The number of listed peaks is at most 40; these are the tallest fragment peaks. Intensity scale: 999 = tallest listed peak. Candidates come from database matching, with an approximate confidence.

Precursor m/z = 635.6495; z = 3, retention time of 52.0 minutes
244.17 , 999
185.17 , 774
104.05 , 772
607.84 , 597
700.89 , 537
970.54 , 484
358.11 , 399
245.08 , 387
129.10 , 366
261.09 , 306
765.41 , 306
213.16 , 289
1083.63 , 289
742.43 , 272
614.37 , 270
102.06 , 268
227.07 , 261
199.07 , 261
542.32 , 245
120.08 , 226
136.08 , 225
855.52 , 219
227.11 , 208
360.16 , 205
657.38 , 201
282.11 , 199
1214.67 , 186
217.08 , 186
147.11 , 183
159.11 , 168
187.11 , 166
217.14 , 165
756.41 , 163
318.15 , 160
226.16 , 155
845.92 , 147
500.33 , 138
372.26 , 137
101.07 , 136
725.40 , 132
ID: EDMESVMLDIQNGAKPK
Estimated confidence: 0.99
Modifications: none
Calculated monoisotopic mass: 1903.9019 Da
Mass error: +13.0 ppm
Share of listed intensity explained: 79%
Bonds covered: 14 of 16
Observed mass: 1903.927 Da
Labelled peaks: 147.11: y1, 244.17: y2, 372.26: y3, 500.33: y5, 614.37: y6, 742.43: y7, 855.52: y8, 970.54: y9, 1083.63: y10, 542.32: y10++, 1214.67: y11, 607.84: y11++, 657.38: y12++, 700.89: y13++, 765.41: y14++, 245.08: b2, 129.10: y1-H2O, 226.16: y2-H2O, 725.40: y7-NH3, 756.41: y14-H2O++, 227.07: b2-H2O, 358.11: b3-H2O, 102.06: a1, 217.08: a2, 159.11: internal SV-CO, 187.11: internal SV, 261.09: internal ME, 318.15: internal SVM, 360.16: internal MLD, 101.07: Q immonium, 104.05: M immonium

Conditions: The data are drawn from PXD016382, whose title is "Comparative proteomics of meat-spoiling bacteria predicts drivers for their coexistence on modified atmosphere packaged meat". Conditions of this sample: material: bacterial cells; medium: meat simulation medium; time: exponential growth phase. Peptides were generated by digestion with trypsin. Peptides were fragmented with HCD and the spectra were recorded on Q Exactive HF-X.